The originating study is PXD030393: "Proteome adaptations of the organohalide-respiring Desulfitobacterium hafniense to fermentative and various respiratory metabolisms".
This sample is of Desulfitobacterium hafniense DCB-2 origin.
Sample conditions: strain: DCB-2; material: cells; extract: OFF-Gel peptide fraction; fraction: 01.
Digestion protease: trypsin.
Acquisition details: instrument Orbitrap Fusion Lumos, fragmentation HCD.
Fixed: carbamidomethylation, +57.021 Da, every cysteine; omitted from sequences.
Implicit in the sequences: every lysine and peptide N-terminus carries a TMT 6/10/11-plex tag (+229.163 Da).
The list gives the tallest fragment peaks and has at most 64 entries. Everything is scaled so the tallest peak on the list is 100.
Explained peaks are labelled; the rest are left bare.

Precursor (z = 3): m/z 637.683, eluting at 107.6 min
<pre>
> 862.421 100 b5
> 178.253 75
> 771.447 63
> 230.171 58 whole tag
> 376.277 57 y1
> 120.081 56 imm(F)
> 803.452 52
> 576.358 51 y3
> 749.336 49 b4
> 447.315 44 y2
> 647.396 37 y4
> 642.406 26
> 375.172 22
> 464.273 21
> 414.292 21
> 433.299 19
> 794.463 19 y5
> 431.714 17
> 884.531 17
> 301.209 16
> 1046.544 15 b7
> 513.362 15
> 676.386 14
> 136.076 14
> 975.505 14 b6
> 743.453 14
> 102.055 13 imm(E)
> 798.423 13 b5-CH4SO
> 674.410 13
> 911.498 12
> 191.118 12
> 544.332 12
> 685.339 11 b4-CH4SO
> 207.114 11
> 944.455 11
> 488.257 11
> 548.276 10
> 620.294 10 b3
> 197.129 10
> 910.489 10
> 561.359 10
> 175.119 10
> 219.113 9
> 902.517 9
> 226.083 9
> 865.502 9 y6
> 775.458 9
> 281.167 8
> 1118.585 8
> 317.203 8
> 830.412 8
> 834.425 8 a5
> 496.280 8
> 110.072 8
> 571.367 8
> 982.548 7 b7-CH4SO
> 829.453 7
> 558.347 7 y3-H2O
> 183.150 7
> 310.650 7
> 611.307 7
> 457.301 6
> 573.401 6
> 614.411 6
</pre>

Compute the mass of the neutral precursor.
The neutral mass is 1910.027 Da, from (m/z − 1.00728) × 3.

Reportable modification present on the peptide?
Yes, oxidation on M2.

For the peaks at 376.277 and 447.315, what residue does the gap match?
The residue matching the gap of 71.038 is alanine (A), residue mass 71.037.

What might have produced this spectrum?
NM(ox)EELLAAFAEAK
How sure: secure, 99%